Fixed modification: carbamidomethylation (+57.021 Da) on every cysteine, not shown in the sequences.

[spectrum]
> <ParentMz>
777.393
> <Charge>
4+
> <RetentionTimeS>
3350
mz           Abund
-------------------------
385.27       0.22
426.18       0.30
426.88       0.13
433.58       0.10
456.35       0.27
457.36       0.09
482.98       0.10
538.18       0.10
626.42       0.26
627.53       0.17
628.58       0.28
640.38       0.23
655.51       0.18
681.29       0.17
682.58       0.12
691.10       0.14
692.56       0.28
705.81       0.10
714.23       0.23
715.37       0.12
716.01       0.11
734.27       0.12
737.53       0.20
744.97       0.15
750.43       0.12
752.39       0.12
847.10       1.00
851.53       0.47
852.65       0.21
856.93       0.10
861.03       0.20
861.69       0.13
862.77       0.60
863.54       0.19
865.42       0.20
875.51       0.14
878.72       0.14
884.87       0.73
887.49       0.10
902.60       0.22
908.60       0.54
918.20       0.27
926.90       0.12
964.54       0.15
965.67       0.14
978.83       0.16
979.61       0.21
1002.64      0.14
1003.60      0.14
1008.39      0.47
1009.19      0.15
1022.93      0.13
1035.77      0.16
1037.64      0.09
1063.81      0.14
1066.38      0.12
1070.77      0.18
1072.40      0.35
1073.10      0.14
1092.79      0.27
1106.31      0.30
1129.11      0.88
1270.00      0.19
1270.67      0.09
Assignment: HGSGSGGPDLVQYQPQHGPGLS[Formyl]APQGLAPLR
Conf.: 0.85
Lower-ranked matches: other (confidence 0.15)
Modifications: formylation on S22
Elemental formula: C135H208N42O43
Theoretical neutral mass: 3105.5380 Da
Order not shown by the fragments: H1-S5, G6-D9, Y13-Q14, P15-L21, S22-A23, P24-Q25, P29-R31
Fragment matches: 385.27 = y3, 426.18 = b5, 456.35 = y4, 457.36 = y4 isotope, 482.98 = b11++, 626.42 = y6, 692.56 = b14++, 734.27 = b9-H2O, 752.39 = b9, 847.10 = b26+++, 851.53 = y8, 852.65 = y8 isotope, 862.77 = y17++, 865.42 = b10, 884.87 = b27+++, 908.60 = b28+++, 964.54 = b11, 1008.39 = y19++, 1035.77 = b21++, 1037.64 = y10, 1072.40 = y20++

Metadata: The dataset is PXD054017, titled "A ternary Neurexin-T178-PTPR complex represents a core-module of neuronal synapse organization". The study's record names Mus musculus and Rattus norvegicus. Conditions of this sample: material: brain membrane fraction; treatment: affinity purification with anti-NRX1A; method: Orbitrap Elite, CID top10. Proteins were cut into peptides with trypsin. The spectra were recorded with CID fragmentation. Low-resolution MS/MS; allow 0.5 m/z on fragment masses.